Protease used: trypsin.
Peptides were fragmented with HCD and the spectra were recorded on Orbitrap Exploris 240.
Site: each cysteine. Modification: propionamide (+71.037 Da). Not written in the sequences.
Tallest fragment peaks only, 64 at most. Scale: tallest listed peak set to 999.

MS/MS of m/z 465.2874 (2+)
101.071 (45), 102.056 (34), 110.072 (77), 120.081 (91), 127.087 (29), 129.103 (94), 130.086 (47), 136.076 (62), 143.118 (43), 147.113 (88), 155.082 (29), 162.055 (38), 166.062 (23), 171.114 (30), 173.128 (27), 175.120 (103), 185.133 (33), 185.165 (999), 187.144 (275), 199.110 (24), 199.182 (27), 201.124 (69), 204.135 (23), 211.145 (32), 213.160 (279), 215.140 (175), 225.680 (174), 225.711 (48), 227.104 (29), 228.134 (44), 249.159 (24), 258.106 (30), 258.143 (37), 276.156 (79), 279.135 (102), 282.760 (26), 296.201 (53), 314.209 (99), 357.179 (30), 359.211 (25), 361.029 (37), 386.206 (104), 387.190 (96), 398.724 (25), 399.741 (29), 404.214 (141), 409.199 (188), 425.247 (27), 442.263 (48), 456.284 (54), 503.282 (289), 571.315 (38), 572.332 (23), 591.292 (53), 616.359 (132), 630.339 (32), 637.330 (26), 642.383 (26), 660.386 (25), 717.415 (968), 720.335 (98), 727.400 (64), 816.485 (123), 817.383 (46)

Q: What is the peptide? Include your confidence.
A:
- LVTLVQEK - very high

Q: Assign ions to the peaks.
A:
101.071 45 imm(Q)
102.056 34 imm(E)
110.072 77 ?
120.081 91 ?
127.087 29 ?
129.103 94 y1-H2O
130.086 47 y1-NH3
136.076 62 ?
143.118 43 ?
147.113 88 y1
155.082 29 ?
162.055 38 ?
166.062 23 ?
171.114 30 ?
173.128 27 int(VT-CO)
175.120 103 ?
185.133 33 ?
185.165 999 a2
187.144 275 int(TL-CO)
199.110 24 ?
199.182 27 ?
201.124 69 int(VT)
204.135 23 ?
211.145 32 ?
213.160 279 b2
215.140 175 int(TL)
225.680 174 ?
225.711 48 ?
227.104 29 ?
228.134 44 int(VQ)
249.159 24 ?
258.106 30 ?
258.143 37 y2-H2O
276.156 79 y2
279.135 102 ?
282.760 26 ?
296.201 53 b3-H2O
314.209 99 b3
357.179 30 int(VQE)
359.211 25 y6++
361.029 37 ?
386.206 104 y3-H2O
387.190 96 y3-NH3
398.724 25 ?
399.741 29 y7-H2O++
404.214 141 y3
409.199 188 ?
425.247 27 ?
442.263 48 int(TLVQ)
456.284 54 precursor-H2O++
503.282 289 y4
571.315 38 ?
572.332 23 ?
591.292 53 ?
616.359 132 ?
630.339 32 ?
637.330 26 ?
642.383 26 ?
660.386 25 ?
717.415 968 y6
720.335 98 ?
727.400 64 ?
816.485 123 y7
817.383 46 ?

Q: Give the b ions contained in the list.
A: b2 and b3.